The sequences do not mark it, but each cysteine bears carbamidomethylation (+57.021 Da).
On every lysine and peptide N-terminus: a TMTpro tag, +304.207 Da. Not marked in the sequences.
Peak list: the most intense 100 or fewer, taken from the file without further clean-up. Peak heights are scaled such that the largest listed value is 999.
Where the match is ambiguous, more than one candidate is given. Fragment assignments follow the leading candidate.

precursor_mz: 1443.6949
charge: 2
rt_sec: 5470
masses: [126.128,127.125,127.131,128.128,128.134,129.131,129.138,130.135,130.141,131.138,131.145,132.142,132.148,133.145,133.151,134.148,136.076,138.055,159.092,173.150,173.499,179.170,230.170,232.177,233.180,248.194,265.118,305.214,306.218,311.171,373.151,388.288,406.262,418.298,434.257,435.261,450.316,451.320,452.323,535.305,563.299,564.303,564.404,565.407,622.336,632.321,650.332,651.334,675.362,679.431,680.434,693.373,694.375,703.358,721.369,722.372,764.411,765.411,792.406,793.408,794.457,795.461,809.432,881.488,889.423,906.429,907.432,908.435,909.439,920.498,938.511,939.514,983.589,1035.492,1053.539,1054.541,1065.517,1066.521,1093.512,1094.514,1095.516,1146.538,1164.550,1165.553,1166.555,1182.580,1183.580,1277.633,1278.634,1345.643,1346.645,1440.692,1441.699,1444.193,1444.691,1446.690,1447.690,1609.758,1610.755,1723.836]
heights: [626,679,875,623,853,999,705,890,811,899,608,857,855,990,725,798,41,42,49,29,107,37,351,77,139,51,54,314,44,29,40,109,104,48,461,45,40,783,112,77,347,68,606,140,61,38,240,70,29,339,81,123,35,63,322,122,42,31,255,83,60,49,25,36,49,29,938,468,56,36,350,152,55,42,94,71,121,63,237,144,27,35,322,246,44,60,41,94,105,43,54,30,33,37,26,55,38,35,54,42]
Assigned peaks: 451.32 [y1+], 564.40 [y2+], 679.43 [y3+], 794.46 [y4+], 881.49 [y5+], 938.51 [y6+], 1053.54 [y7+], 1182.58 [y8+], 1345.64 [y9+], 1446.69 [y10+], 1609.76 [y11+], 434.26 [b1+], 563.30 [b2+], 650.33 [b3+], 721.37 [b4+], 792.41 [b5+], 907.43 [b6+], 1093.51 [b7+], 1164.55 [b8+], 1277.63 [b9+], 1440.69 [b10+], 920.50 [y6-H2O+], 632.32 [b3-H2O+], 703.36 [b4-H2O+], 889.42 [b6-H2O+], 1146.54 [b8-H2O+], 406.26 [a1+], 535.31 [a2+], 622.34 [a3+], 693.37 [a4+], 764.41 [a5+], 1065.52 [a7+], 265.12 [internal-YT], 373.15 [internal-ADW], 136.08 [imm Y], 159.09 [imm W], 305.21 [tag ion], 126.13 [tag reporter], 127.13 [tag reporter], 127.13 [tag reporter], 128.13 [tag reporter], 128.13 [tag reporter], 129.13 [tag reporter], 129.14 [tag reporter], 130.14 [tag reporter], 130.14 [tag reporter], 131.14 [tag reporter], 131.15 [tag reporter], 132.14 [tag reporter], 132.15 [tag reporter], 133.15 [tag reporter], 133.15 [tag reporter], 134.15 [tag reporter], 306.22 [tag ion isotope], 435.26 [b1+ isotope], 452.32 [y1+ isotope], 564.30 [b2+ isotope], 565.41 [y2+ isotope], 651.33 [b3+ isotope], 680.43 [y3+ isotope], 694.38 [a4+ isotope], 722.37 [b4+ isotope], 765.41 [a5+ isotope], 793.41 [b5+ isotope], 795.46 [y4+ isotope], 908.44 [b6+ isotope], 909.44 [b6+ 2nd isotope], 939.51 [y6+ isotope], 1054.54 [y7+ isotope], 1066.52 [a7+ isotope], 1094.51 [b7+ isotope], 1095.52 [b7+ 2nd isotope], 1165.55 [b8+ isotope], 1166.56 [b8+ 2nd isotope], 1183.58 [y8+ isotope], 1278.63 [b9+ isotope], 1346.65 [y9+ isotope], 1441.70 [b10+ isotope], 1447.69 [y10+ isotope], 1610.76 [y11+ isotope]
Putative IDs: {"EESAADWALYTYEDGSDDLK": "99%"}
Calculated mass: 2885.3740 Da; Mass error: +0.4 ppm; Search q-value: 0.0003; From protein: Drebrin (Dbn1, Q07266); Position in protein: 23-42; Species: Rattus norvegicus; Neutral mass: 2885.375 Da; Order not shown by the fragments: none

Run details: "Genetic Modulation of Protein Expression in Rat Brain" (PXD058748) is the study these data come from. Species sampled: Rattus norvegicus. Sample conditions: material: whole brain. The protease here was trypsin. MS instrument: Orbitrap Fusion | fragmentation: HCD.